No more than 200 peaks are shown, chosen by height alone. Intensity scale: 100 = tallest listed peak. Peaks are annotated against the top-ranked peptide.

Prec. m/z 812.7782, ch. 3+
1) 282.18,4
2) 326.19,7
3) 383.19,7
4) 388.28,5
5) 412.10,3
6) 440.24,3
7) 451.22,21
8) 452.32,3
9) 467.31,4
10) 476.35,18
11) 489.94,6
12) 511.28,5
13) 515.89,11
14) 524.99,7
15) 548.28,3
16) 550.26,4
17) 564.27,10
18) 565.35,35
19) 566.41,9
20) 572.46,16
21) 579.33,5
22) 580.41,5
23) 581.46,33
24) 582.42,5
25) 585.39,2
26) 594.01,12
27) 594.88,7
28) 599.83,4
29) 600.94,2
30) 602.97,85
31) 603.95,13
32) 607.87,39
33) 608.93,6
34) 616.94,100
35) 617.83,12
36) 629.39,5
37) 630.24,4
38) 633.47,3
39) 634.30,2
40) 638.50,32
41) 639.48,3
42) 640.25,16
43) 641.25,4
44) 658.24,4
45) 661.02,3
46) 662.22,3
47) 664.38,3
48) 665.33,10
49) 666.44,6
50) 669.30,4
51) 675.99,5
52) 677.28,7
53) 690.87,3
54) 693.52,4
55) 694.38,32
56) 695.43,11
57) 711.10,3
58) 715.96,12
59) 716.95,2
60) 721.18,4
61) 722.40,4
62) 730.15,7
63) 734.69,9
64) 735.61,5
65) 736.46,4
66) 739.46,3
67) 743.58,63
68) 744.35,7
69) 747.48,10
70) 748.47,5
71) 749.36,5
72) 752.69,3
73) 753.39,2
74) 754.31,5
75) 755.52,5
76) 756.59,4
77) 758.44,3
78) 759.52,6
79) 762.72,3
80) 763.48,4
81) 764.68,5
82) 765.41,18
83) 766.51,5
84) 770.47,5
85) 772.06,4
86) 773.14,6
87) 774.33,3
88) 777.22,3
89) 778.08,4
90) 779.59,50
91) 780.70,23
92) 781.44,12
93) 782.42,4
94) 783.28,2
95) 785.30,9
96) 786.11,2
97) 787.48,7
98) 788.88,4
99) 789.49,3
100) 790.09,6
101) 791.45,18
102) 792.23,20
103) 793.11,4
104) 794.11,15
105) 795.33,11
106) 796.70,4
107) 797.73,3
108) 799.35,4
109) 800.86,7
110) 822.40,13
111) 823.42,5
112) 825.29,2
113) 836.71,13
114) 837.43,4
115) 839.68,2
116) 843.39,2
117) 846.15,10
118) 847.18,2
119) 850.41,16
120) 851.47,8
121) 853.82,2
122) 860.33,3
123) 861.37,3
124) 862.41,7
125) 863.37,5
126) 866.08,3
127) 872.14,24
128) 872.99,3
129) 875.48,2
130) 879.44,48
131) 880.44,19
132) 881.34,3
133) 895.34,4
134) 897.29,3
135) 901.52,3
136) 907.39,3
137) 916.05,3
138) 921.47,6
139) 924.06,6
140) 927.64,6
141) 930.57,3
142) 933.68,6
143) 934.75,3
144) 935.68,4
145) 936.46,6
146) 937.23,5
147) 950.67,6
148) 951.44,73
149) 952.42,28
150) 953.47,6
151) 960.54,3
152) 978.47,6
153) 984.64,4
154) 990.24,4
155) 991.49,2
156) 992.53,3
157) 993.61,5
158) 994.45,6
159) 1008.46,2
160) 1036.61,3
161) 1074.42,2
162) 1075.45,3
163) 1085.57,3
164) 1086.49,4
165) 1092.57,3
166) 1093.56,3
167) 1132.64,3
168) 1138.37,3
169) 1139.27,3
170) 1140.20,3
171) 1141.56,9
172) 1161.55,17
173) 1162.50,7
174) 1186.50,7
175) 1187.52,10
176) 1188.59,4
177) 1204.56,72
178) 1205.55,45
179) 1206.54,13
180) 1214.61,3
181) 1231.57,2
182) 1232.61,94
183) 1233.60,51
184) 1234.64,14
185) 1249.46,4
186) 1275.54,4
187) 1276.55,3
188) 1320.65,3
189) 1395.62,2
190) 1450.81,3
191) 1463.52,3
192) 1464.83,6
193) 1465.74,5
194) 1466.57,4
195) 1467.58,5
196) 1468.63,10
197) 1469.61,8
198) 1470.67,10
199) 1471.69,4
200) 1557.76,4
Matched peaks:
- 451.22: y1
- 565.35: y2
- 694.38: y3
- 765.41: y4
- 822.40: y5
- 879.44: y6
- 978.47: y7
- 1204.56: y9
- 602.97: y9^2+
- 1275.54: y10
- 638.50: y10^2+
- 743.58: y12^2+
- 794.11: y13^2+
- 564.27: b3
- 665.33: b4
- 722.40: b5
- 850.41: b6
- 951.44: b7
- 476.35: b7^2+
- 1161.55: b9
- 581.46: b9^2+
- 1232.61: b10
- 616.94: b10^2+
- 1557.76: b13
- 779.59: b13^2+
- 836.71: b15^2+
- 872.14: b16^2+
- 1187.52: y9-17
- 572.46: b9-18^2+
- 607.87: b10-18^2+
- 452.32: y1 iso1
- 566.41: y2 iso1
- 695.43: y3 iso1
- 766.51: y4 iso1
- 823.42: y5 iso1
- 851.47: b6 iso1
- 880.44: y6 iso1
- 952.42: b7 iso1
- 1162.50: b9 iso1
- 1188.59: y9-17 iso1
- 1205.55: y9 iso1
- 1233.60: b10 iso1
- 1276.55: y10 iso1
Call: (+304.21)-STATGQTPLAPEVGGAENK(+304.21)
Confidence: very high
Alternative assignments: none
PTMs: a TMTpro tag on the N-terminus and a TMTpro tag on K19
Mass error: -1.0 ppm
Intensity explained: 59%
Cleavages seen: 14 of 18
Organism: Homo sapiens
Precursor neutral mass: 2435.313 Da
Stretches of unproven order: S1-A3, P8-L9, P11-E12

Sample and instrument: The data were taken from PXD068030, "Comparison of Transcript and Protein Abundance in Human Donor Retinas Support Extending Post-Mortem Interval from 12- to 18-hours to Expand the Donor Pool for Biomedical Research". Sample organism: Homo sapiens. The proteins had been digested by trypsin. Acquired on Orbitrap Eclipse with CID. Expect fragment mass errors of up to 0.5 m/z.